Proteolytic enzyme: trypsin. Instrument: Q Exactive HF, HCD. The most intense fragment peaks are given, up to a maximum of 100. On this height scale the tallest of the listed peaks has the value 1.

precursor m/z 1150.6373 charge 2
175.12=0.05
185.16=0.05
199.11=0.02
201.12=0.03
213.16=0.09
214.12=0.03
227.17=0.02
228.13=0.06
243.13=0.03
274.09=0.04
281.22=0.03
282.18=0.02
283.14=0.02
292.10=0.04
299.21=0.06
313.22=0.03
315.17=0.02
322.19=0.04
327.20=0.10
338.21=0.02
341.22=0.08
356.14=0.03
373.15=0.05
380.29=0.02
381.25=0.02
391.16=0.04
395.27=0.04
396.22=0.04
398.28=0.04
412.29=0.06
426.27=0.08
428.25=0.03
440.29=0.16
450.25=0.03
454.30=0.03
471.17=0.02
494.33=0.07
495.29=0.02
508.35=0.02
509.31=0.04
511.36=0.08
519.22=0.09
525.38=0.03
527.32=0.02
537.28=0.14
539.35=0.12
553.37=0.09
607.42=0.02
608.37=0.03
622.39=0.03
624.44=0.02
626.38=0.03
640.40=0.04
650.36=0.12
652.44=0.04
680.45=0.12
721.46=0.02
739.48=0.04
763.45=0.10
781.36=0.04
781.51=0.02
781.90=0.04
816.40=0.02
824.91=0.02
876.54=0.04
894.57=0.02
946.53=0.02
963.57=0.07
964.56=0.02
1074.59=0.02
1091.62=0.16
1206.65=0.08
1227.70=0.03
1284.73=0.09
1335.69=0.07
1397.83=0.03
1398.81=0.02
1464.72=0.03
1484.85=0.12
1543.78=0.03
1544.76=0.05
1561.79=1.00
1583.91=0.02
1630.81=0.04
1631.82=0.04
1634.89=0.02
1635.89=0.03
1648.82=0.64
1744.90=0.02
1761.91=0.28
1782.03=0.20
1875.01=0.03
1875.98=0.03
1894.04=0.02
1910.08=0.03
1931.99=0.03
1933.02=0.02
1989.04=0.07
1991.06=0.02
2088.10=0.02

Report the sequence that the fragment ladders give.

The neutral mass is 2299.260 Da for the 2+ precursor at m/z 1150.6373.

y ladder from the C-terminus, baseline water + proton = 19.018:
y1 175.12: +156.10 = R
y2 322.19: +147.07 = F
y3 450.25: +128.06 = Q
y4 537.28: +87.03 = S
y5 650.36: +113.08 = L/I
y6 763.45: +113.09 = L/I
y7 876.54: +113.09 = L/I
y8 963.57: +87.03 = S
y9 1091.62: +128.05 = Q
y10 1206.65: +115.03 = D
y11 1335.69: +129.04 = E
y12 1464.72: +129.03 = E
y13 1561.79: +97.07 = P
y14 1648.82: +87.03 = S
y15 1761.91: +113.09 = L/I
y16 1875.01: +113.10 = L/I
y(n) 1989.04: +114.03 = tentatively N, or G + G
y(n) 2088.10: +99.06 = V
Interval from the last y ion to the full peptide (MH+): 212.17 = a mass that would fit L/I + V

Stepping through the b ions from the N-terminus, beginning from a proton (1.007):
b2 213.16: +212.15 = a mass that would fit L/I + V
b(n) 426.27: +213.11 = a mass that would fit G + R, or N + V
b(n) 539.35: +113.08 = L/I
b(n) 652.44: +113.09 = L/I
b(n) 739.48: +87.04 = S

The steps fix <gap 212.15>V<gap 114.03>LLSPEEDQSLLLSQFR, where a mass stands for residues that they leave open. L stands for leucine or isoleucine, which have the same mass.

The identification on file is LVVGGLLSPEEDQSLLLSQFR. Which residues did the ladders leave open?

212.15 = LV (calculated 212.152)
114.03 = GG (calculated 114.043)
Its calculated mass is 2299.242 Da, and the precursor gives 2299.260.

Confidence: very high, 99%
Assignments:
y1	175.12
a2	185.16
internal LS	201.12
b2	213.16
internal VGG	214.12
internal LL	227.17
internal GGL	228.13
y2	322.19
internal VGGL	327.20
internal GGLL	341.22
a5	398.28
b5	426.27
y3	450.25
internal PEED	471.17
a6	511.36
y4	537.28
b6	539.35
a7	624.44
y5	650.36
b7	652.44
b8-H2O	721.46
b8	739.48
y6	763.45
y14-NH3^2	816.40
y14^2	824.91
y7	876.54
y8-NH3	946.53
y8	963.57
y9-NH3	1074.59
y9	1091.62
y10	1206.65
y11	1335.69
y12	1464.72
y13-H2O	1543.78
y13-NH3	1544.76
y13	1561.79
y14-H2O	1630.81
y14-H2O iso1	1631.82
y14	1648.82
y15-NH3	1744.90
y15	1761.91
y16	1875.01
y17	1931.99
y18	1989.04
y19	2088.10